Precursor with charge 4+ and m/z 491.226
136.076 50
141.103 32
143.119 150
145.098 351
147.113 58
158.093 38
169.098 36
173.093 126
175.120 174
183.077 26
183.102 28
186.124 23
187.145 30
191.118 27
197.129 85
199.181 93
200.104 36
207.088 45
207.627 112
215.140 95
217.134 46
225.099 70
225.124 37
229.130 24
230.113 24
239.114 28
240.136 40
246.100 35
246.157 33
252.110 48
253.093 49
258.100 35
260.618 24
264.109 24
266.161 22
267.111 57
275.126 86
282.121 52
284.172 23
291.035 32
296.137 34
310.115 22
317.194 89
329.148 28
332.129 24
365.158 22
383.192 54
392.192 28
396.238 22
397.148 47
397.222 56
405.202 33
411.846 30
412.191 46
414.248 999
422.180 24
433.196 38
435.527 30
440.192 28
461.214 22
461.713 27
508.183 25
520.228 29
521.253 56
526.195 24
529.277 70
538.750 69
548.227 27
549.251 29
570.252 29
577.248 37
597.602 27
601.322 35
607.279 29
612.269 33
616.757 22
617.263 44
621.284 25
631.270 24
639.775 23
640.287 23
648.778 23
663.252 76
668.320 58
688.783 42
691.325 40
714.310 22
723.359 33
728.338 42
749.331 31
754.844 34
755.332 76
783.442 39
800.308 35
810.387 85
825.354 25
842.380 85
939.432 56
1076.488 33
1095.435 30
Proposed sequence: TAGSHSAHHHESGHDPAAR, confident, 99%
Modified residues: none
Molecular formula: C79H116N32O28
Calculated monoisotopic mass: 1960.8637 Da
Share of listed intensity explained: 58%
Bonds covered: 16 of 18
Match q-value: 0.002
Observed mass: 1960.875 Da
Cleavage: one end was not made by the enzyme
Matched peaks: y1 = 175.120 | y2 = 246.157 | y3 = 317.194 | y4 = 414.248 | y4²⁺ = 207.627 | y5 = 529.277 | y7 = 723.359 | y8 = 810.387 | y9 = 939.432 | y10 = 1076.488 | y10²⁺ = 538.750 | y11²⁺ = 607.279 | y14²⁺ = 754.844 | y15³⁺ = 549.251 | b2 = 173.093 | b3 = 230.113 | b7 = 612.269 | b8 = 749.331 | b9³⁺ = 296.137 | b13²⁺ = 648.778 | y1-NH3 = 158.093 | y2-NH3 = 229.130 | y4-H2O = 396.238 | y4-NH3 = 397.222 | y9-H2O²⁺ = 461.214 | b13-H2O²⁺ = 639.775 | a2 = 145.098 | PA-CO internal = 141.103 | PA internal = 169.098 | SH-H2O internal = 207.088 | SH internal = 225.099 | HE-CO internal = 239.114 | PAA internal = 240.136 | HD internal = 253.093 | GSH-H2O internal = 264.109 | HE internal = 267.111 | HH internal = 275.126 | GSH internal = 282.121 | GHD internal = 310.115 | SGHD internal = 397.148 | HSAH internal = 433.196

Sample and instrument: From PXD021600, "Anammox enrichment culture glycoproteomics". Species listed for the study: Candidatus Kuenenia stuttgartensis and Candidatus Brocadia sapporoensis. Recorded for this sample: material: enrichment culture biomass. Digestion protease: trypsin. Spectra were acquired by HCD fragmentation; the instrument was Q Exactive.